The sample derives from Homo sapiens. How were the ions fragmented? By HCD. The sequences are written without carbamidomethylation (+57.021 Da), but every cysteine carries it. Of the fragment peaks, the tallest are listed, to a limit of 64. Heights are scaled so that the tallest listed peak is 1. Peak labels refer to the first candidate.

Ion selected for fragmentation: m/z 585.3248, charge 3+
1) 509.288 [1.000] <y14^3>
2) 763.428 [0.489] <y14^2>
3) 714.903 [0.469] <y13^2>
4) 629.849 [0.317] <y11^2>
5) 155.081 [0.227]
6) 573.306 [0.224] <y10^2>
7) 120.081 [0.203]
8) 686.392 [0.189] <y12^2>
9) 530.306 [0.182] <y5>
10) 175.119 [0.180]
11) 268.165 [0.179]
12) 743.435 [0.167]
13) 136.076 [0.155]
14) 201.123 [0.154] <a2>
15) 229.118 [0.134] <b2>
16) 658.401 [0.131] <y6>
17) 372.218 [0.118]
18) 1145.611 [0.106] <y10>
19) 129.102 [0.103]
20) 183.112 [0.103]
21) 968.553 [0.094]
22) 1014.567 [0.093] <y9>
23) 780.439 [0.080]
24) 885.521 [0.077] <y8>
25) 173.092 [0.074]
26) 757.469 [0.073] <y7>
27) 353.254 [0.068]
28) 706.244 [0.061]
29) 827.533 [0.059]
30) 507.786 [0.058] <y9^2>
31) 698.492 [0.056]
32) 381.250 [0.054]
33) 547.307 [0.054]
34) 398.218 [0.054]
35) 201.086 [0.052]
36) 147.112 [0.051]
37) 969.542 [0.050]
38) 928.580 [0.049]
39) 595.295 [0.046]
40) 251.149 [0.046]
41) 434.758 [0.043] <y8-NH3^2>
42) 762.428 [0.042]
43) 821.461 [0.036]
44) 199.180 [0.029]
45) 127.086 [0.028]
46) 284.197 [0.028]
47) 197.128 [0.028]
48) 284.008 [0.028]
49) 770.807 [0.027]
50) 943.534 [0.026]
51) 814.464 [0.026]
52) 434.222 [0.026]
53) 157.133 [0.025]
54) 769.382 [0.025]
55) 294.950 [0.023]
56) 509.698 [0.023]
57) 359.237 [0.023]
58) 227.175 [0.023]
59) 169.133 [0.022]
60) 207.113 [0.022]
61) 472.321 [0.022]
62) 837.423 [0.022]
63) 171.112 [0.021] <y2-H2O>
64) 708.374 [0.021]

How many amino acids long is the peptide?
16 amino acid residues.

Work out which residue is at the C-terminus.
Valine, symbol V.

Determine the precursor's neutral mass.
In daltons, 1752.953, from (m/z − 1.00728) × 3.

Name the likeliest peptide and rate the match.
LDPGLIMEQVKVQ[Deamidated]IAV [strong]